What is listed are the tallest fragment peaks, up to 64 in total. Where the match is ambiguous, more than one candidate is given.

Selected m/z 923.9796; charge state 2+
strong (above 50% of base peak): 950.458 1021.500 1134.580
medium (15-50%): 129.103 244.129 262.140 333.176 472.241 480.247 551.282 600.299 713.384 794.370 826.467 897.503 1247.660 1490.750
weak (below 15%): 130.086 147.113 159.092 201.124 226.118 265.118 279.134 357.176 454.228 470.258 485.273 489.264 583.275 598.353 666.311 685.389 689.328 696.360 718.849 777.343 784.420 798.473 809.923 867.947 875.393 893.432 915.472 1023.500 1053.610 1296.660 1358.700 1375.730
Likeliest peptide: LDKDQLIAGVQDAFADK, probability 99%
Modified residues: none; Monoisotopic mass: 1845.9472 Da; Mass error: -1.4 ppm; Explained intensity: 90%; Neutral mass: 1845.945 Da; Stretches of unproven order: L1-D2
Labelled peaks: y1-18 = 129.103, y1-17 = 130.086, y1 = 147.113, a2 = 201.124, y2-18 = 244.129, y2 = 262.140, y3 = 333.176, internal-DQL = 357.176, b4-18 = 454.228, internal-DQLI = 470.258, b4 = 472.241, y4 = 480.247, internal-KDQL = 485.273, y5 = 551.282, b5-17 = 583.275, b5 = 600.299, y6 = 666.311, a6 = 685.389, b6-17 = 696.360, b6 = 713.384, y7-17 = 777.343, y7 = 794.370, a7 = 798.473, y15^2 = 809.923, b7 = 826.467, y8 = 893.432, b8 = 897.503, parent-17^2 = 915.472, y9 = 950.458, y10 = 1021.500, y11 = 1134.580, y12 = 1247.660, y13-17 = 1358.700, y13 = 1375.730, y14 = 1490.750

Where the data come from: Cleaved with trypsin. What were the spectra measured on? Q Exactive.